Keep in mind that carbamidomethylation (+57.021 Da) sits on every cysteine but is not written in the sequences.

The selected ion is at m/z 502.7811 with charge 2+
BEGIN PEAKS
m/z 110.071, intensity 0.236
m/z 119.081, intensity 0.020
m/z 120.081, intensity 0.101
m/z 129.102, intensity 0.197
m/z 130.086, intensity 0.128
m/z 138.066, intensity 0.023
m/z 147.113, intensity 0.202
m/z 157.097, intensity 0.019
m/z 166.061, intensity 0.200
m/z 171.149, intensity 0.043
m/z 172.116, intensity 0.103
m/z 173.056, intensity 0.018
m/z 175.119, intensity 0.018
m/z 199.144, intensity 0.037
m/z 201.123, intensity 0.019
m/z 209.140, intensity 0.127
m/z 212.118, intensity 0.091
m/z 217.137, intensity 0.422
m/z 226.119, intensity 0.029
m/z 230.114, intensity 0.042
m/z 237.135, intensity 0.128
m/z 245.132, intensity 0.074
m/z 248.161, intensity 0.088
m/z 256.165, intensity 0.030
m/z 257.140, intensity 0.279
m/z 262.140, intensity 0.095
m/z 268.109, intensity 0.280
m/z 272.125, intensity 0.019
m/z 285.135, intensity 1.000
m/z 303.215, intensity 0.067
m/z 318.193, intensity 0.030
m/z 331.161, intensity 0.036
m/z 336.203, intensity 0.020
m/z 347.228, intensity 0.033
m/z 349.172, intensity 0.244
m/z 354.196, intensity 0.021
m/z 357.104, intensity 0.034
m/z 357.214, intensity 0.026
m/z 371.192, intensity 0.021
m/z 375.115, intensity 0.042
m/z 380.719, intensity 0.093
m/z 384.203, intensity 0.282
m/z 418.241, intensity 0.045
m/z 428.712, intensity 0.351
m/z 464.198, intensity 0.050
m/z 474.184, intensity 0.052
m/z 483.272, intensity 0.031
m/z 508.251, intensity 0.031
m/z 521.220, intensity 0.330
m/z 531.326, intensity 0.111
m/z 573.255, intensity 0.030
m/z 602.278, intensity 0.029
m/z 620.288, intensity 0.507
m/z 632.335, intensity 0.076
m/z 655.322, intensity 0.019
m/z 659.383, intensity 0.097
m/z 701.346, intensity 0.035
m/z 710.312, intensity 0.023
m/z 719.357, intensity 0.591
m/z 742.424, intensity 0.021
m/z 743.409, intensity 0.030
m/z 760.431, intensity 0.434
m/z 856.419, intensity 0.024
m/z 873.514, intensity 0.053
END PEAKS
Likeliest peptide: MITQIDRK - very high
Modifications: none
Molecular formula: C42H77N13O13S
Precursor error: -0.8 ppm
Explained intensity: 25%
Backbone bonds with an ion: 7 of 7
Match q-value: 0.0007
Neutral mass: 1003.548 Da
Order taken from the database: none
Identified fragments: 147.113: y1+ | 303.215: y2+ | 418.241: y3+ | 531.326: y4+ | 659.383: y5+ | 760.431: y6+ | 380.719: y6++ | 873.514: y7+ | 245.132: b2+ | 129.102: y1-H2O+ | 130.086: y1-NH3+ | 742.424: y6-H2O+ | 743.409: y6-NH3+ | 217.137: a2+
Probably mixed in: FHVVGDSDK/2 at m/z 502.25, with 262.140: y2+ | 285.135: b2+ | 349.172: y3+ | 384.203: b3+ | 464.198: y4+ | 483.272: b4+ | 521.220: y5+ | 620.288: y6+ | 655.322: b6+ | 719.357: y7+ | 856.419: y8+

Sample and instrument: Protease used: trypsin. The instrument in this experiment was Orbitrap Exploris 480; ions were fragmented by HCD.